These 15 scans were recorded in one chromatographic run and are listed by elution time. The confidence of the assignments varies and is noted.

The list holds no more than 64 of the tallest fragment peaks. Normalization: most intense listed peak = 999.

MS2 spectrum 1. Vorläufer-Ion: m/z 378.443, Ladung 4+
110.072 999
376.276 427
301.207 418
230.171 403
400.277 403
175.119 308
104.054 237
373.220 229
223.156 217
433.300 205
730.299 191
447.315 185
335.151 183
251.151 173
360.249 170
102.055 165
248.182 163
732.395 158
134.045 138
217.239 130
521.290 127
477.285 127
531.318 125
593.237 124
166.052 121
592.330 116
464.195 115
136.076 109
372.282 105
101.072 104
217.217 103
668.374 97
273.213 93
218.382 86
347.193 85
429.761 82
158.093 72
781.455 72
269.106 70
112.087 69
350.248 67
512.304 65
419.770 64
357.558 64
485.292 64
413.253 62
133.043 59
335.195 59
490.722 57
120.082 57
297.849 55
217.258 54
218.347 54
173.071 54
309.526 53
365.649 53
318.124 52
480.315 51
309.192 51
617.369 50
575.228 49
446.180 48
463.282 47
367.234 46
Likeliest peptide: (tmt)-AVMHIHEEC(cam)R
Confidence in the match: 0.99
Matched peaks:
imm. E: 102.06
imm. M: 104.05
imm. H: 110.07
imm. R-NH3: 112.09
imm. C(cam): 133.04
y1-NH3: 158.09
y1: 175.12
int HI-CO: 223.16
cleaved tag: 230.17
int HI: 251.15
int MH: 269.11
a1: 273.21
b1: 301.21
y2-NH3: 318.12
y2: 335.15
y5²⁺: 365.65
a2: 372.28
b2: 400.28
y3-H2O: 446.18
y3: 464.20
y7²⁺: 490.72
b3: 531.32
y4-H2O: 575.23
y4: 593.24
b4: 668.37
y5: 730.30
b5: 781.46

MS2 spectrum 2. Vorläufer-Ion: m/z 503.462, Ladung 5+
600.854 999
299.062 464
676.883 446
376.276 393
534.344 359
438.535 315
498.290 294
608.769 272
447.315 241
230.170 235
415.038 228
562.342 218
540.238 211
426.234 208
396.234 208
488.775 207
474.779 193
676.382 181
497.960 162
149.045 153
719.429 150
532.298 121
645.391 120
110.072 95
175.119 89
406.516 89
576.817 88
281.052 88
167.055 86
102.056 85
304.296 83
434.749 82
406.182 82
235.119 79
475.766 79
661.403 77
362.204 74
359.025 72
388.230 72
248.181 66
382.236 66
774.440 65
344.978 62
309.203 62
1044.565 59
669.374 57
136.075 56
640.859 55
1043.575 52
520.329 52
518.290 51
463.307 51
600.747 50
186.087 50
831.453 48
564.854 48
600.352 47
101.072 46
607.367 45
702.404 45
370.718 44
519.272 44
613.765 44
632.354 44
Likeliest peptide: (tmt)-QQELK(tmt)DPHC(cam)RDEMAAAR
Confidence in the match: 0.90
Matched peaks:
imm. Q: 101.07
imm. E: 102.06
imm. H: 110.07
y1: 175.12
cleaved tag: 230.17
y4: 388.23
y10³⁺: 406.18
y10³⁺ M+1: 406.52
y11³⁺: 438.54
y5: 519.27
y9²⁺: 540.24
b6²⁺: 600.85
y10²⁺: 608.77
b7-NH3²⁺: 640.86

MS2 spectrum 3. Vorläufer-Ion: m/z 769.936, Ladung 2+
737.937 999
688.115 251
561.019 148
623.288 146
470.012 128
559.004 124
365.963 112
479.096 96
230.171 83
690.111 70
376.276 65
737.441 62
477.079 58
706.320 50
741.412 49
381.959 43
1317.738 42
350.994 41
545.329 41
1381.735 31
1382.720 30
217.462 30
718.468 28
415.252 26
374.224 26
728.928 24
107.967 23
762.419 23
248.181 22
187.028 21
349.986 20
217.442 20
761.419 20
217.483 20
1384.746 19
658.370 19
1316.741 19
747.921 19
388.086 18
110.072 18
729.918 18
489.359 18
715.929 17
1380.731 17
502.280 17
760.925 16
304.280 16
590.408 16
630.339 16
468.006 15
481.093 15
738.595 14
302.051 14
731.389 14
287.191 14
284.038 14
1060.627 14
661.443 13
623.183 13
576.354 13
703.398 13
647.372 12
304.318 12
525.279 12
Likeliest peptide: (tmt)-GQSQTM(ox)ATLK(tmt)
Confidence in the match: 0.90
Matched peaks:
cleaved tag: 230.17
b1: 287.19
y1: 376.28
b2: 415.25
y2: 489.36
b3: 502.28
y3: 590.41
b4: 630.34
y4: 661.44
b5: 731.39
precursor-CH4SO²⁺: 737.94
precursor-H2O²⁺: 760.93
precursor-NH3²⁺: 761.42

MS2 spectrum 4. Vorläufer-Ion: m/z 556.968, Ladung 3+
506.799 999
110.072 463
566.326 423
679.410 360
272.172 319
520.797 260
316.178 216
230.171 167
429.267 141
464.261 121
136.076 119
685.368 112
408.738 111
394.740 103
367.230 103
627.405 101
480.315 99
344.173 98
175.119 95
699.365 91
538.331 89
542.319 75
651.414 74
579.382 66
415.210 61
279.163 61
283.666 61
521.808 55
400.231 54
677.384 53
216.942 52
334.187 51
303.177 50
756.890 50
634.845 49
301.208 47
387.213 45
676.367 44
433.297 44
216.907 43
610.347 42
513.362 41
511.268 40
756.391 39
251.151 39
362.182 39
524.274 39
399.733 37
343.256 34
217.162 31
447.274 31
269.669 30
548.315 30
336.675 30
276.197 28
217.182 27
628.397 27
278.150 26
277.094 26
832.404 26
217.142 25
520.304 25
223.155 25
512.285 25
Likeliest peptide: (tmt)-LLGNPGSEDREPR
Confidence in the match: 0.90
Matched peaks:
y1: 175.12
cleaved tag: 230.17
y2: 272.17
y4²⁺: 279.16
y5²⁺: 336.68
b1: 343.26
b3: 513.36
b4: 627.41
b10²⁺: 634.85
b11²⁺: 699.37

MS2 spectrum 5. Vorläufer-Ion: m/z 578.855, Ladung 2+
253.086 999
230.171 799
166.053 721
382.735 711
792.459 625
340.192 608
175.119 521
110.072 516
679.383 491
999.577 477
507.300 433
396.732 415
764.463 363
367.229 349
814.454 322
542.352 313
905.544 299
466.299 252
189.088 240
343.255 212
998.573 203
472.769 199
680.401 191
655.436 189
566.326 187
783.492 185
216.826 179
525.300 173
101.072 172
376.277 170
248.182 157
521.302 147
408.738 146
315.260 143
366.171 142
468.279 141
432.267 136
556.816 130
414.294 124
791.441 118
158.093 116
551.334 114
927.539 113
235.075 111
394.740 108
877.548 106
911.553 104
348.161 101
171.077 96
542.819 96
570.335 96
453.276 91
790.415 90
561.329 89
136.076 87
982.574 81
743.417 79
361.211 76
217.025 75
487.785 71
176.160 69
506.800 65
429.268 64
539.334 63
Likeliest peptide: (tmt)-LAQIQQAR
Confidence in the match: 0.99
Matched peaks:
imm. Q: 101.07
y1-NH3: 158.09
y1: 175.12
cleaved tag: 230.17
a1: 315.26
b1: 343.26
b2: 414.29
b3: 542.35
b4: 655.44
y6: 743.42
b5: 783.49
y7: 814.45
b6: 911.55

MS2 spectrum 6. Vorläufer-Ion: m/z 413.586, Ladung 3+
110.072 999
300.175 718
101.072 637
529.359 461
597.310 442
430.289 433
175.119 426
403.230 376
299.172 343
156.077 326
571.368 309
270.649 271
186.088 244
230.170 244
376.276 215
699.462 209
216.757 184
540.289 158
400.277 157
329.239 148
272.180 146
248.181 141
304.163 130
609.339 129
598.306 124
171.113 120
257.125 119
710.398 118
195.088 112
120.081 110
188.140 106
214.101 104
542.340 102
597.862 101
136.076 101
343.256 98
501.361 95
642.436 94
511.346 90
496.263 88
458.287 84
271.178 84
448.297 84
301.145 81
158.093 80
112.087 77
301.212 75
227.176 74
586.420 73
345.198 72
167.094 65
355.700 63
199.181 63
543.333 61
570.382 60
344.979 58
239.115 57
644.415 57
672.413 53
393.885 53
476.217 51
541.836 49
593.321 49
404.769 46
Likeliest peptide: (tmt)-LVSHSTPIR
Confidence in the match: 0.80
Matched peaks:
imm. H: 110.07
imm. R-NH3: 112.09
y1-NH3: 158.09
y1: 175.12
cleaved tag: 230.17
y2-NH3: 271.18
b1: 343.26
y6²⁺: 355.70
a3: 501.36
b3-H2O: 511.35
b3: 529.36
y6: 710.40

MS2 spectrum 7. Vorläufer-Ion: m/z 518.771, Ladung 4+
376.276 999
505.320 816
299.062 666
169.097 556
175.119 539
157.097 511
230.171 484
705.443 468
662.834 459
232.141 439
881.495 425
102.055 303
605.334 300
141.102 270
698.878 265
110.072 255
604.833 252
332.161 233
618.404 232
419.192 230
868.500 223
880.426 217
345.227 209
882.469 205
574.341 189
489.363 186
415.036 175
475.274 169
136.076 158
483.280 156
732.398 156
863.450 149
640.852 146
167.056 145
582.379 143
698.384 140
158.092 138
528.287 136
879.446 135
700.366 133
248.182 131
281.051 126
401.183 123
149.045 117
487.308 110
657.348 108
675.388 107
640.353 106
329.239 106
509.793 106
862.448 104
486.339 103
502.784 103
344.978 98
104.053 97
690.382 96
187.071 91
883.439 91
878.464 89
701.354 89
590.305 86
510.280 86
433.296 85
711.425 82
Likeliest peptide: (tmt)-SASVTTTTMTGGGGEEK(tmt)
Confidence in the match: 0.90
Matched peaks:
imm. E: 102.06
imm. M: 104.05
cleaved tag: 230.17
y1: 376.28
b3: 475.27
y2-H2O: 487.31
y2: 505.32
b4: 574.34
b5: 675.39
y7: 862.45

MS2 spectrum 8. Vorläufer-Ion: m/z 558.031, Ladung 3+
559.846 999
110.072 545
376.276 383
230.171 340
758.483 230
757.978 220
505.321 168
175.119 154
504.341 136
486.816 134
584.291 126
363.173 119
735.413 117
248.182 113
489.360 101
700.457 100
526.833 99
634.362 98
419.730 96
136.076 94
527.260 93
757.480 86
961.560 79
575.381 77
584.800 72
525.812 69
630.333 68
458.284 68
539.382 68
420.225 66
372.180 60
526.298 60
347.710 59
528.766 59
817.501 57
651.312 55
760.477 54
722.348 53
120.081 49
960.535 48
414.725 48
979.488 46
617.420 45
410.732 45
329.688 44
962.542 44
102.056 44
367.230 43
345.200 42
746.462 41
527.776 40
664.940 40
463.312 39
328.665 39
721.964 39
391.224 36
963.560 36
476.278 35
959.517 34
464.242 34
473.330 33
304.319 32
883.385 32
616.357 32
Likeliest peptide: (tmt)-NASLK(tmt)PQVK(tmt)
Confidence in the match: 0.55
Matched peaks:
cleaved tag: 230.17
y1: 376.28
b5²⁺: 486.82
b6-NH3²⁺: 526.83
y8²⁺: 664.94
y4: 700.46

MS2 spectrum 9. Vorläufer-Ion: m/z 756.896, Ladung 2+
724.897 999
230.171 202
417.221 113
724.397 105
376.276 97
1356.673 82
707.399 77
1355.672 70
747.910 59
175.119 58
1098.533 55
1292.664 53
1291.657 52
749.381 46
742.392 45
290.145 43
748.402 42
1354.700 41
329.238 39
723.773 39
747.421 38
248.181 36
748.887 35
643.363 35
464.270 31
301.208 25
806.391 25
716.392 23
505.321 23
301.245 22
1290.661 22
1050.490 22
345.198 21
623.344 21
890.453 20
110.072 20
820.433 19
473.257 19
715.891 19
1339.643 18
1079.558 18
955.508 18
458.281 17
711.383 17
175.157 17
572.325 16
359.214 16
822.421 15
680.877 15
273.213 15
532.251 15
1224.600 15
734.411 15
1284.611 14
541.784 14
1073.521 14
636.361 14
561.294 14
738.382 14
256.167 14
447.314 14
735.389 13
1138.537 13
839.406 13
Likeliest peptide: (tmt)-EMAITDC(cam)SK(tmt)
Confidence in the match: 0.85
Other possibilities: (tmt)-GM(ox)GSLDAMEK(tmt) (0.05)
More than one peptide fits the precursor and some of the fragments.
Matched peaks (first sequence):
cleaved tag: 230.17
b1: 359.21
y1: 376.28
b3: 561.29
y3: 623.34
y5: 839.41
b6: 890.45
b7: 1050.49

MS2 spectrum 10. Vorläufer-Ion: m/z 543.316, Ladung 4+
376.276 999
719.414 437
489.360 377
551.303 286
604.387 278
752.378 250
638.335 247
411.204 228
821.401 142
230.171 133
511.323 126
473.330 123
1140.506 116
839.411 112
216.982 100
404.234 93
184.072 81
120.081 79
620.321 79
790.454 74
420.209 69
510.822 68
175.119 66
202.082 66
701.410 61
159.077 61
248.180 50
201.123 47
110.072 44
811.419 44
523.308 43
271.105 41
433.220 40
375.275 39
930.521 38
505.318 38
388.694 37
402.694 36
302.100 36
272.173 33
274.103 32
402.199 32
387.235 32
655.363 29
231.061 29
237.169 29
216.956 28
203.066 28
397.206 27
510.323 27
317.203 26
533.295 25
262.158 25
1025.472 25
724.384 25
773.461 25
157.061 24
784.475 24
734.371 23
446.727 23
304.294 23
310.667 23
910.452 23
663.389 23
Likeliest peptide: (tmt)-HGHLVILGSPSSDPAPK(tmt)
Confidence in the match: 0.90
Matched peaks:
imm. H: 110.07
cleaved tag: 230.17
y2²⁺: 237.17
y1: 376.28
b5²⁺: 387.24
y2: 473.33
b5: 773.46
y7: 930.52
Probable co-eluting peptide: (tmt)-SSFSNSADDIK(tmt) (3+, m/z 543.62): b2 404.23, y2 489.36, b3 551.30, y3 604.39, b4 638.34, y4 719.41, b5 752.38, y5 790.45, b6 839.41, b7 910.45, b8 1025.47, b9 1140.51

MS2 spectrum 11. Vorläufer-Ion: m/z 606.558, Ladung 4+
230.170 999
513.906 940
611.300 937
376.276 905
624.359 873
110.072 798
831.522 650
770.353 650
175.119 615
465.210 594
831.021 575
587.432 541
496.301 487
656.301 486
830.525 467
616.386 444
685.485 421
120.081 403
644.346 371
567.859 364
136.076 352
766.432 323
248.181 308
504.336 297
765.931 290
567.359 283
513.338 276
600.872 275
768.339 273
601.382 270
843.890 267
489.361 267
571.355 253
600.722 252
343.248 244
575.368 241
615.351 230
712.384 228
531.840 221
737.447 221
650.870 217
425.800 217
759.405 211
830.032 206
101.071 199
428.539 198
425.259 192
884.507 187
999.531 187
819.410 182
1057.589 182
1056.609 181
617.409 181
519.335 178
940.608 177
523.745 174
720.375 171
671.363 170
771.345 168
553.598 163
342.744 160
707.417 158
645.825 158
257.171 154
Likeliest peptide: (tmt)-EHDYRDEHLDFIQAHLR
Confidence in the match: 0.99
Matched peaks:
imm. Q: 101.07
imm. H: 110.07
imm. F: 120.08
imm. Y: 136.08
y1: 175.12
cleaved tag: 230.17
y3: 425.26
y4: 496.30
b10³⁺: 513.91
b3: 611.30
y5: 624.36
b8²⁺: 656.30
y6: 737.45
b10²⁺: 770.35
b11²⁺: 843.89
y7: 884.51
y8: 999.53

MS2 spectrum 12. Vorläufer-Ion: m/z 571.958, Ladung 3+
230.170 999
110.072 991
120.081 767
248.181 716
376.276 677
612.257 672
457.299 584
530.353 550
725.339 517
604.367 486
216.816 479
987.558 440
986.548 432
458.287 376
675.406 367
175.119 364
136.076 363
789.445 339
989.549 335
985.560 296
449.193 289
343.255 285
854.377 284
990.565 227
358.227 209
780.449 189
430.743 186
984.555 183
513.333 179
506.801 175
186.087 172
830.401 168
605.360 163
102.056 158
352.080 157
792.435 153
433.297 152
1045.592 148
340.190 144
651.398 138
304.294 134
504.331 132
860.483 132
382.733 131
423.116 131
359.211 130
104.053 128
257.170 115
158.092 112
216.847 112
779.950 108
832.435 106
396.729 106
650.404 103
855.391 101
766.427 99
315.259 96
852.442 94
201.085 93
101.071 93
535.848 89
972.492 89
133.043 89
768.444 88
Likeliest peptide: (tmt)-QVFANAELYNC(cam)R
Confidence in the match: 0.99
Matched peaks:
imm. Q: 101.07
imm. E: 102.06
imm. F: 120.08
imm. C(cam): 133.04
imm. Y: 136.08
y1-NH3: 158.09
y1: 175.12
cleaved tag: 230.17
b1: 358.23
y3: 449.19
b2: 457.30
b3: 604.37
y4: 612.26
b4: 675.41
y5: 725.34
b5: 789.45
y6: 854.38
b6: 860.48
b7-NH3: 972.49

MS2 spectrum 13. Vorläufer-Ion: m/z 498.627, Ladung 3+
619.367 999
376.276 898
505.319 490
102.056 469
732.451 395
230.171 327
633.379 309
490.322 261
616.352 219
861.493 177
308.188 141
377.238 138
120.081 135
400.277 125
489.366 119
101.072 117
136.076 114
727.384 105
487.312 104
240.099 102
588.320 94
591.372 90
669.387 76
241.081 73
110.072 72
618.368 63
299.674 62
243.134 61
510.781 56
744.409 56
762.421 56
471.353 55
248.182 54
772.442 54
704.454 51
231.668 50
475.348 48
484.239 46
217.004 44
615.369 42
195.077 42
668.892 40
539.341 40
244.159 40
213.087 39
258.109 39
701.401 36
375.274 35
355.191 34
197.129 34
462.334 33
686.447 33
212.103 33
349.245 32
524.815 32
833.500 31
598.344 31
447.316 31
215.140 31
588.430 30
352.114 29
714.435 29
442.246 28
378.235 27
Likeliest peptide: (tmt)-FIELEQEK(tmt)
Confidence in the match: 0.99
Matched peaks:
imm. Q: 101.07
imm. E: 102.06
imm. F: 120.08
int IE-CO: 215.14
cleaved tag: 230.17
int EQ-H2O: 240.10
int IE: 243.13
y2-H2O²⁺: 244.16
int EQ: 258.11
y3-H2O²⁺: 308.19
a1: 349.25
y1: 376.28
b1: 377.24
a2: 462.33
y2-H2O: 487.31
b2: 490.32
y2: 505.32
a3: 591.37
y3-H2O: 615.37
y3-NH3: 616.35
b3: 619.37
y3: 633.38
a4: 704.45
b4-H2O: 714.44
b4: 732.45
y4-H2O: 744.41
y4: 762.42
a5: 833.50
b5: 861.49
Probable co-eluting peptide: (tmt)-ASAELALGENSEVLK(tmt) (4+, m/z 498.04): b4 588.32, y3 588.43, b5 701.40, b6 772.44

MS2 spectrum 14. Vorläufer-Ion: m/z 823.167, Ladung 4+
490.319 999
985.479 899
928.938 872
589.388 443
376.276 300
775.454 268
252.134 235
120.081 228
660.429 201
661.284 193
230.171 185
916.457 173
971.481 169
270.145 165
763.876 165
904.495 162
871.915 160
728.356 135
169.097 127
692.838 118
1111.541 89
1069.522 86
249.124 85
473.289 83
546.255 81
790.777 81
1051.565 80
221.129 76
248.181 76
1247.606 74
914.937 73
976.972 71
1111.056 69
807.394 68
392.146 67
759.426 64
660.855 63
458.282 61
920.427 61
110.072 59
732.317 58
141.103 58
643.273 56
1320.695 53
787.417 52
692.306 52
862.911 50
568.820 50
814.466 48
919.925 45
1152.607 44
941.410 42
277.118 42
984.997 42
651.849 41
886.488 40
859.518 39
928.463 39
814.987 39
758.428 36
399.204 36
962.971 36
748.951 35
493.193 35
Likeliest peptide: (tmt)-IDSNQEPYAHAASENIPATFEDAVNK(tmt)
Confidence in the match: 0.99
Matched peaks:
imm. H: 110.07
imm. F: 120.08
int PA-CO: 141.10
int PA: 169.10
int TF-CO: 221.13
cleaved tag: 230.17
int TF: 249.12
int PAT-H2O: 252.13
int PAT: 270.15
int FE: 277.12
y1: 376.28
int FED: 392.15
b2: 458.28
y2-NH3: 473.29
y2: 490.32
int TFED: 493.19
int PATFE: 546.26
y3: 589.39
y10-H2O²⁺: 651.85
y4: 660.43
y10²⁺: 660.86
int PATFED: 661.28
b10²⁺: 692.84
b11²⁺: 728.36
y5-NH3: 758.43
a5: 759.43
b12²⁺: 763.88
y5: 775.45
b5: 787.42
b13²⁺: 807.39
b14-H2O²⁺: 862.91
b14²⁺: 871.92
y6-H2O: 886.49
y6: 904.50
b6: 916.46
b15-H2O²⁺: 919.93
b15-NH3²⁺: 920.43
b15²⁺: 928.94
b16-NH3²⁺: 976.97
b16²⁺: 985.48
y7: 1051.57
b18²⁺: 1069.52
b19-NH3²⁺: 1111.54
y8: 1152.61
b9: 1247.61
y10: 1320.70

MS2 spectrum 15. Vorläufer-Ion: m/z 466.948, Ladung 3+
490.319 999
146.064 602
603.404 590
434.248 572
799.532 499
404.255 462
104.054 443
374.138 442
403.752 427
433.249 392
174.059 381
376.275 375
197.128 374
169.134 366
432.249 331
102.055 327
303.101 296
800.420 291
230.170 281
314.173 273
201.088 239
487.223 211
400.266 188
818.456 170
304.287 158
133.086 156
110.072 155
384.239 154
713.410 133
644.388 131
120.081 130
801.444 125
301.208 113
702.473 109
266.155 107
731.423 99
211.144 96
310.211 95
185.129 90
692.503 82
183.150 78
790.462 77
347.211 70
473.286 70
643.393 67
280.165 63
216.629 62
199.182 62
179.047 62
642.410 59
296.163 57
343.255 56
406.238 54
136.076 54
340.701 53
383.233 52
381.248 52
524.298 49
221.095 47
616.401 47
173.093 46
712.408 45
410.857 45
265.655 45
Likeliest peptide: (ac)-MEALIPVINK(tmt)
Confidence in the match: 0.99
Matched peaks:
imm. E: 102.06
imm. M: 104.05
a1: 146.06
int PV-CO: 169.13
int EA-CO: 173.09
b1: 174.06
int IP-CO: 183.15
int AL: 185.13
int PV: 197.13
int EA: 201.09
int IP: 211.14
cleaved tag: 230.17
int EAL-H2O: 296.16
b2: 303.10
int IPV: 310.21
int EAL: 314.17
b3: 374.14
y1: 376.28
y5²⁺: 400.27
b4: 487.22
y2: 490.32
y3: 603.40
y4: 702.47
y5: 799.53

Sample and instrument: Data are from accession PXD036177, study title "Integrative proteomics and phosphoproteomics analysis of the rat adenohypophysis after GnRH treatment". Derived from Rattus norvegicus. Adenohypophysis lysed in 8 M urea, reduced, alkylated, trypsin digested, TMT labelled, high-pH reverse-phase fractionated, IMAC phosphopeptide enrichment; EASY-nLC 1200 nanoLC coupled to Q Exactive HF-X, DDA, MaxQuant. Peptides were generated by digestion with trypsin. Which fragmentation method? HCD.